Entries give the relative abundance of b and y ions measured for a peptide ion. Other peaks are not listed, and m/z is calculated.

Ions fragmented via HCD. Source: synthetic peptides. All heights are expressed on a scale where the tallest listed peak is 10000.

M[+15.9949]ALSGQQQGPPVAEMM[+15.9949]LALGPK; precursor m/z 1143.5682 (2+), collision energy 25
<pre>
219.080	704 b2
244.166	977 y2
301.187	4202 y3
332.164	1420 b3
414.271	1619 y4
419.196	1263 b4
476.217	283 b5
485.308	1021 y5
598.392	948 y6
604.276	1580 b6
685.365	836 y13++
732.334	2429 b7
745.428	745 y7
841.934	465 y16++
860.393	5537 b8
876.468	1135 y8
905.963	432 y17++
917.415	4653 b9
934.474	1089 y18++
977.990	3174 y19++
1005.511	1533 y9
1014.467	635 b10
1034.532	2966 y20++
1076.548	4099 y10
1210.589	2072 b12
1272.669	1091 y12
1281.626	1080 b13
1369.722	8242 y13
1410.668	328 b14
1426.743	10000 y14
1554.802	3635 y15
1682.860	2051 y16
1867.940	621 y18
1954.973	718 y19
1985.949	886 b19
</pre>

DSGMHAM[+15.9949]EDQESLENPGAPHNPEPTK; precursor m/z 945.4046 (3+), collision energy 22
<pre>
147.113	493 y1
345.213	2891 y3
460.235	3494 y8++
495.754	869 y9++
571.309	3555 y5
572.791	10000 y11++
629.812	4424 y12++
667.735	2170 b12++
685.352	1493 y6
788.798	2063 b14++
794.392	780 y15++
845.820	2869 b15++
919.463	7349 y8
958.375	2668 b18++
990.500	949 y9
1047.522	1356 y10
1075.431	935 b20++
1118.388	1013 b10
1132.453	2612 b21++
1144.575	6479 y11
1154.013	837 y21++
1247.430	1117 b11
1258.617	1775 y12
1690.632	1456 b15
</pre>

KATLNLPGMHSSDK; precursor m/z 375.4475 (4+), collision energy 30
<pre>
147.113	6392 y1
200.139	2469 b2
262.140	1693 y2
286.797	1381 y8+++
287.135	2057 y5++
301.187	1719 b3
349.172	969 y3
352.655	338 y6++
381.166	2169 y7++
414.271	2900 b4
429.692	10000 y8++
436.204	3318 y4
528.314	2808 b5
573.263	2671 y5
704.303	767 y6
761.325	4612 y7
858.377	395 y8
</pre>

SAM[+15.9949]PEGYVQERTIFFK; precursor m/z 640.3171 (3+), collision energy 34
<pre>
147.113	4641 y1
159.076	3618 b2
294.181	4575 y2
306.112	3020 b3
406.245	121 y6++
441.250	2307 y3
534.795	633 y8++
554.334	271 y4
584.330	958 y9++
655.381	322 y5
665.861	385 y10++
694.372	3765 y11++
758.893	2318 y12++
807.420	10000 y13++
811.482	835 y6
880.937	293 y14++
940.525	1103 y7
1068.584	2238 y8
1167.652	1831 y9
1330.715	276 y10
1387.737	1874 y11
1516.779	712 y12
</pre>

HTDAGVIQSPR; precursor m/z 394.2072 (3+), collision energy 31
<pre>
136.589	479 y2++
175.119	2964 y1
239.114	2003 b2
272.172	1534 y2
300.677	738 y5++
354.141	811 b3
359.204	5146 y3
425.178	531 b4
482.199	6113 b5
487.262	10000 y4
581.268	4546 b6
600.346	3440 y5
</pre>

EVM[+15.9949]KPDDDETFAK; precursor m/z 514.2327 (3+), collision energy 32
<pre>
147.113	4536 y1
183.113	10000 y3++
218.150	4897 y2
229.118	341 b2
233.637	923 y4++
365.218	3569 y3
466.266	7104 y4
519.225	2529 y9++
583.272	5234 y10++
595.309	3308 y5
656.790	3259 y11++
706.324	583 y12++
710.336	3364 y6
825.362	2294 y7
940.389	1703 y8
1037.442	7891 y9
</pre>

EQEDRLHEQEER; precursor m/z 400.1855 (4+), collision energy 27
<pre>
175.119	2214 y1
258.108	233 b2
276.460	176 y6+++
304.162	4797 y2
345.656	238 y5++
366.188	1866 y8+++
404.530	8218 y9+++
414.186	1236 y6++
433.204	3640 y3
447.544	10000 y10+++
454.715	688 b7++
470.728	558 y7++
490.231	1194 y11+++
519.236	670 b8++
561.263	3064 y4
606.292	295 y9++
690.305	2988 y5
</pre>

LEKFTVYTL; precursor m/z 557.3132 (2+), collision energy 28
<pre>
132.102	3477 y1
233.150	10000 y2
243.134	1742 b2
359.710	87 b6++
371.229	378 b3
396.213	925 y3
441.242	378 b7++
491.766	1017 b8++
518.297	635 b4
619.345	914 b5
718.413	3481 b6
743.397	66 y6
871.492	2250 y7
881.477	3894 b7
982.524	1796 b8
1000.535	792 y8
</pre>

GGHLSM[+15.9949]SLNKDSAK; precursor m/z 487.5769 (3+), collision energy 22
<pre>
115.050	132 b2
147.113	3991 y1
252.109	4862 b3
274.656	331 y5++
305.182	3817 y3
331.677	881 y6++
343.650	508 b7++
365.193	1898 b4
388.219	307 y7++
420.209	616 y4
431.735	540 y8++
452.225	364 b5
505.253	531 y9++
548.304	744 y5
548.769	6728 y10++
578.774	7082 b11++
605.311	10000 y11++
622.290	1229 b12++
657.809	4253 b13++
662.347	3658 y6
673.840	981 y12++
</pre>

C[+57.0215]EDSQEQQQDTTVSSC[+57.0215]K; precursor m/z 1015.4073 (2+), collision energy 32
<pre>
147.113	544 y1
290.081	3320 b2
307.143	2808 y2
394.175	3293 y3
405.107	4338 b3
481.208	10000 y4
492.139	1661 b4
580.276	2646 y5
620.198	1187 b5
681.324	2661 y6
749.241	1271 b6
782.371	2520 y7
877.299	873 b7
897.398	3320 y8
1005.358	641 b8
1025.457	3120 y9
1153.515	2466 y10
1248.443	198 b10
1281.574	2157 y11
1410.617	2340 y12
1538.675	254 y13
1625.707	526 y14
1740.734	438 y15
</pre>

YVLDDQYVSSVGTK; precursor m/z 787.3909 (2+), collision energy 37
<pre>
147.113	5562 y1
248.160	1448 y2
263.139	10000 b2
305.182	5933 y3
404.250	3010 y4
491.282	4187 y5
578.314	8203 y6
677.383	4739 y7
734.336	1163 b6
840.446	2778 y8
968.505	833 y9
1083.532	1016 y10
1198.559	1580 y11
1311.643	1538 y12
</pre>

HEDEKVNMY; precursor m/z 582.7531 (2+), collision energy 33
<pre>
182.081	3210 y1
267.109	10000 b2
313.122	3152 y2
320.140	313 b5++
369.674	1927 b6++
382.136	3975 b3
426.696	3171 b7++
492.216	3247 b8++
511.178	6509 b4
639.273	5518 b5
654.328	764 y5
738.342	3508 b6
783.371	814 y6
852.385	3191 b7
898.398	2019 y7
983.425	423 b8
1027.440	1796 y8
</pre>

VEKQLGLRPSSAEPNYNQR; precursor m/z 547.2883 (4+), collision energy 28
<pre>
175.119	431 y1
229.118	605 b2
290.646	508 y4++
303.178	765 y2
357.213	208 b3
396.193	9897 y6++
399.231	128 b11+++
417.220	2856 y3
462.785	220 b8++
465.925	278 b13+++
485.272	597 b4
496.233	72 y8++
498.275	93 b14+++
554.827	286 b10++
580.284	4167 y4
590.644	144 b16+++
598.343	2759 b11++
598.356	2759 b5
633.862	6162 b12++
653.345	132 y17+++
671.345	113 b18+++
694.327	2734 y5
698.383	10000 b13++
709.842	131 y12++
746.910	285 b14++
768.461	191 b7
791.379	4207 y6
803.931	1157 b15++
920.422	134 y7
924.562	406 b8
</pre>